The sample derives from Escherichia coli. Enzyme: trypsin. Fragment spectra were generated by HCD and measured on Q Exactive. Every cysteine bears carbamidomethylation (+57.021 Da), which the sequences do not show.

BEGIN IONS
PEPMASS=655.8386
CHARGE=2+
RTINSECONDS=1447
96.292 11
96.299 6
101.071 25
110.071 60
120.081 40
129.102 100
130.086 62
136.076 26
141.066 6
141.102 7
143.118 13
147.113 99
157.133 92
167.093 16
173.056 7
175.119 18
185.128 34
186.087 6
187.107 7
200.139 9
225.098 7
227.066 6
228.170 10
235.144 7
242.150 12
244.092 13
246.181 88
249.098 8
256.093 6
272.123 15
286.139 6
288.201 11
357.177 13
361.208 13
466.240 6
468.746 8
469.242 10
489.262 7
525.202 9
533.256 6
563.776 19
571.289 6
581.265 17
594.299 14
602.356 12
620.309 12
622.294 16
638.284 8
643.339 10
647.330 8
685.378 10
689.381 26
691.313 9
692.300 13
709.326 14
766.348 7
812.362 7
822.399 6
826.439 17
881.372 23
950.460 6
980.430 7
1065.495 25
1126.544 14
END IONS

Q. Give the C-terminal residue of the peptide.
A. Lysine (K).

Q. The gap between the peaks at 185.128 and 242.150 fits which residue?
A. Observed difference: 57.022. Matching residue: glycine (G). Residue mass: 57.021.

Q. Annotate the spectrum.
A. y1-H2O at 129.102, y1 at 147.113, a2 at 157.133, y2 at 246.181, y1-NH3 at 130.086, immonium H at 110.071, b2 at 185.128, y6 at 689.381, b10 at 1065.495, immonium Q at 101.071, y10++ at 563.776, y7 at 826.439, b6 at 622.294, b7 at 709.326, y10 at 1126.544, a6 at 594.299, b4 at 357.177, DQ internal at 244.092, b7-NH3 at 692.300, y3 at 361.208, b3 at 242.150, y5 at 602.356, y8-NH3++ at 469.242, y2-H2O at 228.170, b7-H2O at 691.313, p-NH3++ at 647.330, y8-H2O++ at 468.746, GD internal at 173.056, y4 at 489.262, HS internal at 225.098, b10++ at 533.256, QHSL internal at 466.240, LGD internal at 286.139, b9 at 950.460

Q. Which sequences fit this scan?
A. ALGDQHSLQDVK (confidence 99%)

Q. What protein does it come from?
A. Xylulose kinase (xylB, P09099), residues 58 to 69.

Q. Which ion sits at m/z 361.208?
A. That's y3 at m/z 361.208, in other words the last 3 residues (DVK), charge 1+.

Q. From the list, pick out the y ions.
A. y1, y2, y3, y4, y5, y6, y7 and y10.

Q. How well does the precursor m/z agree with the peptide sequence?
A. We calculate m/z 655.8386, so the error is 0.0 ppm.